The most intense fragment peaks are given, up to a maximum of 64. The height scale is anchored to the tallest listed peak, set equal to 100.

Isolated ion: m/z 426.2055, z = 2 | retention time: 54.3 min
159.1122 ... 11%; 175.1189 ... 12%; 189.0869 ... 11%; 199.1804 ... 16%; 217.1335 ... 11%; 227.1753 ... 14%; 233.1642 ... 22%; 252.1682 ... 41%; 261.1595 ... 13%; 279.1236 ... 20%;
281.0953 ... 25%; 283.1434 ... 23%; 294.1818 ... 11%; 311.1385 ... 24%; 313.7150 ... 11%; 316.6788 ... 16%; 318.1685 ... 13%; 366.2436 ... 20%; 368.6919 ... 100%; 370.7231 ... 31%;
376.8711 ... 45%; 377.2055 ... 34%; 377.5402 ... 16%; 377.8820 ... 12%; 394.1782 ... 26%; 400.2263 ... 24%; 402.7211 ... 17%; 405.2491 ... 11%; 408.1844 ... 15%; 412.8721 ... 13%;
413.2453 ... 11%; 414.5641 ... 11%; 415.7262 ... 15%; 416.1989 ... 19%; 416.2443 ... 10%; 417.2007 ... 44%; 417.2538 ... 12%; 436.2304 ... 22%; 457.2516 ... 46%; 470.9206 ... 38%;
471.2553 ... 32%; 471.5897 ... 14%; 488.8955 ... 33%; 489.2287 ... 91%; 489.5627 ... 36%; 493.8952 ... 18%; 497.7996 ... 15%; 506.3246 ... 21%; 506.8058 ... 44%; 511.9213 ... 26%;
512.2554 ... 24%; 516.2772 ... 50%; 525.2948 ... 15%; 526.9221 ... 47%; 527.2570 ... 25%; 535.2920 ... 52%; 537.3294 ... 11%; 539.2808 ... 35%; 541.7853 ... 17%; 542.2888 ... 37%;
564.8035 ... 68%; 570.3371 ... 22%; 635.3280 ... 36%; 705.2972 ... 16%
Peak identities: 189.09 -> a2; 294.18 -> y2; 318.17 -> y5²⁺; 368.69 -> y6²⁺; 417.20 -> parent-H2O²⁺; 635.33 -> y5; 705.30 -> b6
Candidate: DTGHFFK [0.35]
Measured neutral mass: 850.396 Da

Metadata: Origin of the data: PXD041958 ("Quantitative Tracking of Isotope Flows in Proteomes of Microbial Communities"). Sample conditions: organism: acid mine drainage microbial community; material: biofilm; time: time point 0; setting: laboratory bioreactor, 40 °C, aerobic. Cleavage enzyme: trypsin. The mass spectrometer used was LTQ Orbitrap Velos, with CID as the fragmentation method.